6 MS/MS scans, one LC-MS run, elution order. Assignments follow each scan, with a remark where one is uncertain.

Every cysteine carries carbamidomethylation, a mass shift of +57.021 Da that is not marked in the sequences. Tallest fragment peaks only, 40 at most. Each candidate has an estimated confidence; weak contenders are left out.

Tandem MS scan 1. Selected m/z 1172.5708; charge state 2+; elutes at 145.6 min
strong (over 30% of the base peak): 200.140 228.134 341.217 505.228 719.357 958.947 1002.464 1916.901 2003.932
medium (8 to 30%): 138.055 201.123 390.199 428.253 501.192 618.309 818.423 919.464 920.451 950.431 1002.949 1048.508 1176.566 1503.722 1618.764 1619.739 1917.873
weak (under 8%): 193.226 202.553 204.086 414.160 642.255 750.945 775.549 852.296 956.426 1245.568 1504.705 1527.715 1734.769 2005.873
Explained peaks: 390.199 = y3, 505.228 = y4, 618.309 = y5, 719.357 = y6, 818.423 = y7, 919.464 = y8, 1048.508 = y9, 1176.566 = y10, 1503.722 = y14, 1618.764 = y15, 1916.901 = y18, 958.947 = y18 2+, 2003.932 = y19, 1002.464 = y19 2+, 228.134 = b2, 341.217 = b3, 428.253 = b4, 950.431 = y18-NH3 2+, 200.140 = a2, 201.123 = internal IS, 414.160 = internal PSNN[Deamidated]
Best match: NIISPSNN[Deamidated]GGNVQETVTIDNEK (confidence 95%)

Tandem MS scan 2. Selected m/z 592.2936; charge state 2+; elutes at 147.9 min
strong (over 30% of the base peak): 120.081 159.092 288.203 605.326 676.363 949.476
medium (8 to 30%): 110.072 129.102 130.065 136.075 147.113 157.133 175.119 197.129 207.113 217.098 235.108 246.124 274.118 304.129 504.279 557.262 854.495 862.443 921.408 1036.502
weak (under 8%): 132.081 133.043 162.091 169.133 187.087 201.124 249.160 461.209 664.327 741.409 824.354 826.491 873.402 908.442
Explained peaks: 175.119 = y1, 288.203 = y2, 504.279 = y4, 605.326 = y5, 676.363 = y6, 862.443 = y7, 949.476 = y8, 1036.502 = y9, 235.108 = b2, 217.098 = b2-H2O, 304.129 = b3-H2O, 207.113 = a2, 246.124 = internal SW-CO, 274.118 = internal SW, 120.081 = Imm-F, 159.092 = Imm-W
Best match: FSSWATTDIR (confidence 99%)

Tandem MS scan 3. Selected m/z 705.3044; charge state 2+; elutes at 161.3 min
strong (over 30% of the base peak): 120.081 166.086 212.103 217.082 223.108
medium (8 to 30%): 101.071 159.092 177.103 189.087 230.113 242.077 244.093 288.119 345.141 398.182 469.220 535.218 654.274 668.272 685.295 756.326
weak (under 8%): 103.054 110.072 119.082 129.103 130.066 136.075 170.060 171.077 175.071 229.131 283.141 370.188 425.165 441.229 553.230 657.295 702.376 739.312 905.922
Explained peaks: 166.086 = y1, 223.108 = y2, 425.165 = y4, 553.230 = y5, 654.274 = y6, 217.082 = b2, 288.119 = b3, 685.295 = b6, 756.326 = b7, 535.218 = y5-H2O, 668.272 = b6-NH3, 739.312 = b7-NH3, 189.087 = a2, 657.295 = a6, 212.103 = internal PN, 230.113 = internal TQ, 244.093 = internal QD, 283.141 = internal APN, 345.141 = internal TQD, 398.182 = internal PNW, 469.220 = internal APNW, 101.071 = Imm-Q, 120.081 = Imm-F, 159.092 = Imm-W
Best match: SEAPNWATQDSGF (confidence 99%)

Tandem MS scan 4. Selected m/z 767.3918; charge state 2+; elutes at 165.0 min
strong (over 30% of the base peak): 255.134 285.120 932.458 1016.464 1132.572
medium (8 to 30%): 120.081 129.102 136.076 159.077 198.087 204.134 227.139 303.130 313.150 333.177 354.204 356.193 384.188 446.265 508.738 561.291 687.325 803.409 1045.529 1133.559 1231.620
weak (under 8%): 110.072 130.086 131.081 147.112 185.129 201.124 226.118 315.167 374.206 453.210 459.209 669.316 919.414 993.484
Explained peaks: 147.112 = y1, 204.134 = y2, 333.177 = y3, 446.265 = y4, 561.291 = y5, 803.409 = y7, 932.458 = y8, 1045.529 = y9, 1132.572 = y10, 159.077 = b2, 303.130 = b4, 129.102 = y1-H2O, 130.086 = y1-NH3, 315.167 = y3-H2O, 198.087 = b3-H2O, 285.120 = b4-H2O, 384.188 = b5-H2O, 131.081 = a2, 201.124 = internal SI, 459.209 = internal SIEE
Best match: ASGSVSIEEIDLEGK (confidence 99%)

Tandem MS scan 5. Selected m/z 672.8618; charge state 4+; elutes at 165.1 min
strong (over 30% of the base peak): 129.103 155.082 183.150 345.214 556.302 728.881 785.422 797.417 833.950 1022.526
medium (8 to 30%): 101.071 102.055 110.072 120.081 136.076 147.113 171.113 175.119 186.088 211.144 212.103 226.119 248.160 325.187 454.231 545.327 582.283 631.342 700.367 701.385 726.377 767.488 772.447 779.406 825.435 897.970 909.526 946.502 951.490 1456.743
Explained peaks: 147.113 = y1, 248.160 = y2, 345.214 = y3, 545.327 = y5, 772.447 = y7, 909.526 = y8, 700.367 = y12 2+, 1456.743 = y13, 728.881 = y13 2+, 785.422 = y14 2+, 833.950 = y15 2+, 556.302 = y15 3+, 897.970 = y17 2+, 946.502 = y18 2+, 631.342 = y18 3+, 726.377 = b7, 797.417 = b8, 951.490 = b10, 1022.526 = b11, 129.103 = y1-H2O, 825.435 = y15-NH3 2+, 779.406 = b8-H2O, 155.082 = internal PG, 171.113 = internal IG, 183.150 = internal PI-CO, 211.144 = internal PI, 212.103 = internal PN, 226.119 = internal GAP, 325.187 = internal PNI, 454.231 = internal PNIE, 101.071 = Imm-Q, 102.055 = Imm-E, 110.072 = Imm-H, 120.081 = Imm-F
Best match: SKPNIEGAPGAPIGNTFQHVQSLPTK (confidence 99%)

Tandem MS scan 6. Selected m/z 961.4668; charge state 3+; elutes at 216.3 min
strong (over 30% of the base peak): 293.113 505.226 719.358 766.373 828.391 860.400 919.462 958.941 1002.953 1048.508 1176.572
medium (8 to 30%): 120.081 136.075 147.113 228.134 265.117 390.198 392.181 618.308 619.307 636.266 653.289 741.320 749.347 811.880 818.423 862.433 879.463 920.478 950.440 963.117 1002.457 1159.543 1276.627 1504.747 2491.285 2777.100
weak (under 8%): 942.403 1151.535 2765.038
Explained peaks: 147.113 = y1, 390.198 = y3, 505.226 = y4, 618.308 = y5, 719.358 = y6, 818.423 = y7, 919.462 = y8, 1048.508 = y9, 1176.572 = y10, 958.941 = y18 2+, 1002.457 = y19 2+, 293.113 = b2, 392.181 = b3, 653.289 = b5, 766.373 = b6, 879.463 = b7, 1159.543 = y10-NH3, 950.440 = y18-NH3 2+, 636.266 = b5-NH3, 749.347 = b6-NH3, 862.433 = b7-NH3, 265.117 = a2, 228.134 = internal NI, 120.081 = Imm-F, 136.075 = Imm-Y
Best match: YEVFNIISPSNN[Deamidated]GGNVQETVTIDNEK (confidence 75%); YEVFNIISPSN[Deamidated]NGGNVQETVTIDNEK (confidence 15%); YEVFNIISPSNNGGN[Deamidated]VQETVTIDNEK (confidence 10%)

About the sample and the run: Organism of origin: Homo sapiens. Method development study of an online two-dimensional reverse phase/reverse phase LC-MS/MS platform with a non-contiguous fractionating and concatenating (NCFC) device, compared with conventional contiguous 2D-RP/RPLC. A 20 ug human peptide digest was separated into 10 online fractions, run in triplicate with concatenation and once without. Conditions of this sample: fraction: 09. Fragmentation mode: HCD.